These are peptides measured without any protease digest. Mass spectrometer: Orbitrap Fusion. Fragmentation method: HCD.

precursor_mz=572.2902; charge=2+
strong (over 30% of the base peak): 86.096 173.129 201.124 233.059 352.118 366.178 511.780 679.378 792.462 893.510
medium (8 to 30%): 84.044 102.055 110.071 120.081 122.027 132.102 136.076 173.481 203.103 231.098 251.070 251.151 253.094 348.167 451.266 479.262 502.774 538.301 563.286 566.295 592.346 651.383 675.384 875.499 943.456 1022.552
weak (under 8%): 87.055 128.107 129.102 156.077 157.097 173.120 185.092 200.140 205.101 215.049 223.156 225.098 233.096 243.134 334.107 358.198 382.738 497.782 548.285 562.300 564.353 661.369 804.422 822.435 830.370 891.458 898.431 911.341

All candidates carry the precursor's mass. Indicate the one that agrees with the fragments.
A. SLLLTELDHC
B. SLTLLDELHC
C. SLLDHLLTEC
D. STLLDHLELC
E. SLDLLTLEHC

Option C.

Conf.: 0.99
Interpreted peaks: 84.044 E-H2O immonium, 86.096 L/I immonium, 102.055 E immonium, 110.071 H immonium, 122.027 y1, 173.129 a2, 201.124 b2, 203.103 internal TE-CO, 223.156 internal HL-CO, 225.098 internal DH-CO, 231.098 internal TE, 233.059 y2-H2O, 251.070 y2, 251.151 internal HL, 253.094 internal DH, 334.107 y3-H2O, 352.118 y3, 366.178 internal LDH, 479.262 internal LLDH, 502.774 b9-H2O++, 511.780 b9++, 538.301 a5, 548.285 b5-H2O, 563.286 prec-H2O++, 566.295 b5, 651.383 a6, 661.369 b6-H2O, 679.378 b6, 792.462 b7, 830.370 y7, 875.499 b8-H2O, 893.510 b8, 943.456 y8, 1022.552 b9